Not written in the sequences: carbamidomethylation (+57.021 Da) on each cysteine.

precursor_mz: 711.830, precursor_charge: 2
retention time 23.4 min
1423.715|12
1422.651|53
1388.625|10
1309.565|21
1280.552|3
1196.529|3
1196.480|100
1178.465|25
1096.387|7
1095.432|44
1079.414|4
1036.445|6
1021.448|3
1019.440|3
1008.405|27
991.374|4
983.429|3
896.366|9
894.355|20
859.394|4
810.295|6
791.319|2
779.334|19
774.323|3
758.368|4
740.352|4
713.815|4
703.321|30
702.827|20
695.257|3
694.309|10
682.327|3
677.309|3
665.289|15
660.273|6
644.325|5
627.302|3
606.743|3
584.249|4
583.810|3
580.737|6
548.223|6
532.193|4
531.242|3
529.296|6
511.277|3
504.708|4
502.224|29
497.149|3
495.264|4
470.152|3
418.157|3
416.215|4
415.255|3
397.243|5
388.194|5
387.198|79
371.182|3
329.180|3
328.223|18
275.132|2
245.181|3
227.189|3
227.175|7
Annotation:
m/z 227.175: b2
m/z 328.223: b3
m/z 387.198: y3
m/z 397.243: b4-H2O
m/z 415.255: b4
m/z 416.215: internal-LTSN
m/z 418.157: internal-TSND
m/z 502.224: y4
m/z 504.708: y8 2+
m/z 529.296: b5
m/z 548.223: y9 2+
m/z 627.302: b6-NH3
m/z 644.325: b6
m/z 665.289: y5
m/z 702.827: precursor-H2O 2+
m/z 703.321: precursor-NH3 2+
m/z 740.352: b7-H2O
m/z 758.368: b7
m/z 779.334: y6
m/z 894.355: y7
m/z 991.374: y8-NH3
m/z 1008.405: y8
m/z 1019.440: b9-NH3
m/z 1095.432: y9
m/z 1178.465: y10-H2O
m/z 1196.480: y10
m/z 1309.565: y11
m/z 1422.651: precursor
Rank 1: ILTSNDNYDPDR
Probability correct: 99%
Theoretical neutral mass: 1421.6423 Da | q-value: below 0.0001 | Source protein: Outer membrane protein assembly factor BamA (bamA, A0A0H3C9L0) | Location: 222-233 | Taxon: Caulobacter vibrioides

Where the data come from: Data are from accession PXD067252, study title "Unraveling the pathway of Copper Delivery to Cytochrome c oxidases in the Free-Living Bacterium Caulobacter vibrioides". The sample is from Caulobacter vibrioides NA1000. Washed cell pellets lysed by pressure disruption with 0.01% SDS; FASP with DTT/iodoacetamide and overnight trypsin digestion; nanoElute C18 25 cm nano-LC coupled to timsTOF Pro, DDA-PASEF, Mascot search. The sample: strain: NA1000; material: whole cells. The digestion used trypsin. The spectra were recorded on timsTOF Pro.